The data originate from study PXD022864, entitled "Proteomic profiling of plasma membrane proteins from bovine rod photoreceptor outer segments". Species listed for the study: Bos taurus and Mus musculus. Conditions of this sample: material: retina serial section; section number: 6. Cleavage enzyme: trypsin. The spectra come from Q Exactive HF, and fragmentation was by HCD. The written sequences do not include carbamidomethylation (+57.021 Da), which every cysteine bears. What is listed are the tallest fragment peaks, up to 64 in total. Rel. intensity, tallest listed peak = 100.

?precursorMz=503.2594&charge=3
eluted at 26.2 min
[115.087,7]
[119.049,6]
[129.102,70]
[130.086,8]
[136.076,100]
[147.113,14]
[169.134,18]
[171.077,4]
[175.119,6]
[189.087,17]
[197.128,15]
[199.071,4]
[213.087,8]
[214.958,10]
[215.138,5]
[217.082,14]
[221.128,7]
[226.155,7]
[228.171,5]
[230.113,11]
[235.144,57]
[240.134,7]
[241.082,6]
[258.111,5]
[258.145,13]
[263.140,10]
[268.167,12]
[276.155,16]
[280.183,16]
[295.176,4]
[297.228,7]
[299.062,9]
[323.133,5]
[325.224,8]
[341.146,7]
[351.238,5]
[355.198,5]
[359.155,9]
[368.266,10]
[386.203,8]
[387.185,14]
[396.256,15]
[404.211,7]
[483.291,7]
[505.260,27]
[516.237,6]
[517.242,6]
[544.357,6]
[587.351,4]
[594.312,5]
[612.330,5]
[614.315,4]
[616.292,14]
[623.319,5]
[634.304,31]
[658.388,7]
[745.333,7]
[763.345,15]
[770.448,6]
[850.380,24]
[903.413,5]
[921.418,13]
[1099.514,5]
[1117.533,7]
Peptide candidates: {"YVKPVASEETQEK": "99%"}
Mods: none
Monoisotopic mass: 1506.7566 Da
Precursor error: -0.1 ppm
Bonds covered: 10 of 12
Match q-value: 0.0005
Protein's organism: Mus musculus
Neutral mass: 1506.756 Da
Termini: one end was not made by the enzyme
Order not shown by the fragments: Y1-V2, P4-V5
Ions assigned:
| m/z | ion |
|---|---|
| 136.076 | Imm-Y |
| 129.102 | y1-H2O |
| 235.144 | a2 |
| 634.304 | y5 |
| 505.260 | y4 |
| 850.380 | y7 |
| 169.134 | int PV-CO |
| 189.087 | int SE-CO |
| 276.155 | y2 |
| 197.128 | int PV |
| 763.345 | y6 |
| 387.185 | y3-NH3 |
| 217.082 | int SE |
| 616.292 | y5-H2O |
| 147.113 | y1 |
| 921.418 | y8 |
| 258.145 | y2-H2O |
| 268.167 | int PVA |
| 230.113 | int TQ |
| 263.140 | b2 |
| 359.155 | int ETQ |
| 386.203 | y3-H2O |
| 130.086 | y1-NH3 |
| 325.224 | int VKP |
| 226.155 | int KP |
| 341.146 | int ETQ-H2O |
| 745.333 | y6-H2O |
| 658.388 | b6 |
| 1117.533 | y10 |
| 404.211 | y3 |
| 623.319 | y11²⁺ |
| 228.171 | int VK |
| 903.413 | y8-H2O |
| 355.198 | int PVAS |
| 1099.514 | y10-H2O |
| 614.315 | y11-H2O²⁺ |
| 199.071 | int SE-H2O |
| 587.351 | b5 |